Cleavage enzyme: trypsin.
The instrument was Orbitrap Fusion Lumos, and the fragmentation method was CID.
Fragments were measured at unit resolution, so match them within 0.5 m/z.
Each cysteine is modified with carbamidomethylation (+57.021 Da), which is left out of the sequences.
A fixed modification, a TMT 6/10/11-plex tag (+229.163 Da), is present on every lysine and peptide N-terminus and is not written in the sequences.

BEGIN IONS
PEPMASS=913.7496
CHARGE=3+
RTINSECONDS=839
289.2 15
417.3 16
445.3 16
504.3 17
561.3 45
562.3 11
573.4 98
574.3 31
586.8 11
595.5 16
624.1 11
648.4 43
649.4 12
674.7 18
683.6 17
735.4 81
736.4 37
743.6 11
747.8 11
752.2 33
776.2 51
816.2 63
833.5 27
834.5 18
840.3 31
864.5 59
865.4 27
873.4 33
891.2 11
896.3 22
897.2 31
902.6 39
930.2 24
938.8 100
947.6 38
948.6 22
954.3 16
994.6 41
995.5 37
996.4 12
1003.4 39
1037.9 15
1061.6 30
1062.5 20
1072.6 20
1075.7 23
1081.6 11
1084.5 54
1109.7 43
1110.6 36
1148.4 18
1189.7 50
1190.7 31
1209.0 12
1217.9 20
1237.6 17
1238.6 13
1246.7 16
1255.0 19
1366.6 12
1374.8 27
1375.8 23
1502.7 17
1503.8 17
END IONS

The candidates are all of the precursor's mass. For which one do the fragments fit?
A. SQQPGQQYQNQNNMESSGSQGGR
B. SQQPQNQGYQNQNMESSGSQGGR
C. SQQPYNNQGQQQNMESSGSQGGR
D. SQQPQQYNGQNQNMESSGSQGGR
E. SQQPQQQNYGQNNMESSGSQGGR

C

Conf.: 0.99
Interpreted peaks: 938.8 is b14(2+), 573.4 is b3, 735.4 is y8, 816.2 is b12(2+), 864.5 is y9, 1084.5 is y20(2+), 776.2 is y15(2+), 1189.7 is b8, 561.3 is y6, 648.4 is y7, 1109.7 is y11 or b18-H2O(2+), 1003.4 is b15(2+), 947.6 is b6, 736.4 is y8 isotope, 752.2 is b11(2+), 574.3 is b3 isotope, 840.3 is y16(2+), 897.2 is y17(2+), 1190.7 is b8 isotope, 1061.6 is b7, 833.5 is b5, 1374.8 is b10, 865.4 is y9 isotope, 1375.8 is b10 isotope, 948.6 is b6 isotope, 1062.5 is b7 isotope, 1255.0 is b21(2+), 834.5 is b5 isotope, 1148.4 is y21(2+), 1502.7 is b11, 1237.6 is y12, 504.3 is y5, 683.6 is y13(2+), 1503.8 is b11 isotope, 595.5 is b8(2+), 954.3 is y18(2+), 1246.7 is b9, 445.3 is b2, 417.3 is y4, 289.2 is y3, 1238.6 is y12 isotope, 649.4 is y7 isotope, 562.3 is y6 isotope, 624.1 is b9(2+), 747.8 is y14(2+)